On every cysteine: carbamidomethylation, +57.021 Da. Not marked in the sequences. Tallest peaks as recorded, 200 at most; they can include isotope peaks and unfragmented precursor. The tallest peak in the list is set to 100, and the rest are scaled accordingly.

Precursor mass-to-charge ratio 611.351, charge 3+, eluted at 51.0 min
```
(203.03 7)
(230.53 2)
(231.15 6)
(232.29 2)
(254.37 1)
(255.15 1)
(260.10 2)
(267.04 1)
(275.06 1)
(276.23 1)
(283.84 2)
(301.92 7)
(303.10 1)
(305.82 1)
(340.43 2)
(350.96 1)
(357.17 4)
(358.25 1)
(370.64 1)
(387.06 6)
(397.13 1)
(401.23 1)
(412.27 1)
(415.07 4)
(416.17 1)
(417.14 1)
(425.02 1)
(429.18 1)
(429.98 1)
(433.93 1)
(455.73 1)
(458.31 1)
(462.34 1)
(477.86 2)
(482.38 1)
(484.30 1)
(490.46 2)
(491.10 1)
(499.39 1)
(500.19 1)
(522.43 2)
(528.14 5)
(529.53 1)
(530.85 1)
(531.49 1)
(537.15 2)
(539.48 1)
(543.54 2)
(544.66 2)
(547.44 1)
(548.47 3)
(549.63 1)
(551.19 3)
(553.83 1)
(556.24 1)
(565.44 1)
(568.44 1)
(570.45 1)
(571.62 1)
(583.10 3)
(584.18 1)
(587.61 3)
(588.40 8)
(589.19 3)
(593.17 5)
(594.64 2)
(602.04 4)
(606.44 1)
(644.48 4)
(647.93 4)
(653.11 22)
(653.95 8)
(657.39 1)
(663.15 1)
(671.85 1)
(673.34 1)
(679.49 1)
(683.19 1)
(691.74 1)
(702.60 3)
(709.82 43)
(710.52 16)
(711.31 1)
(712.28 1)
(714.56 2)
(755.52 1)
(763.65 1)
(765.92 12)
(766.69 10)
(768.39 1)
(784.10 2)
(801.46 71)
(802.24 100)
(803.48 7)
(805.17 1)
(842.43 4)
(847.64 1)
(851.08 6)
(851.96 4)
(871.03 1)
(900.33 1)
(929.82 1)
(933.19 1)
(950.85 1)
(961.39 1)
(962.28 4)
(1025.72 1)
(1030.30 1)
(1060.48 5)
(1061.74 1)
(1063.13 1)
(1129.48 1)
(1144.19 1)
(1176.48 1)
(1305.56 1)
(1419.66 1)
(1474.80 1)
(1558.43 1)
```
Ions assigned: y9 (1060.48) | y10++ (588.40) | y11++ (653.11) | y12++ (709.82) | y13++ (765.92) | y14++ (801.46) | y15++ (851.08) | b2 (231.15) | b3 (301.92) | b4 (415.07) | b5 (528.14) | a2 (203.03) | b4 13C (416.17)
Putative peptide: MVAILEDPFILVTDKK (0.99)
Explained intensity: 41% | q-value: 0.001 | Protein's organism: Anaerotignum neopropionicum

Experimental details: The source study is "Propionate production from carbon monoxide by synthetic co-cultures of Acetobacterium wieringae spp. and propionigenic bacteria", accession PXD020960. The study's record names Acetobacterium wieringae and Anaerotignum neopropionicum DSM 3847. Recorded for this sample: strain: Acetobacterium wieringae strain JM + Anaerotignum neopropionicum DSM 3847; material: cell pellet; treatment: carbon monoxide with 20 mM acetate; medium: basal medium with 1 mM formate, 0.1 g/L yeast extract, 20 mM acetate, CO/N2/CO2 (50:30:20) headspace; time: day 15; extract: SDS lysate, in-gel trypsin digest; fraction: gel slice 2. The digest was prepared with trypsin. MS/MS on LTQ Orbitrap, fragmentation by CID. Fragment masses are of low resolution, good to about 0.5 m/z.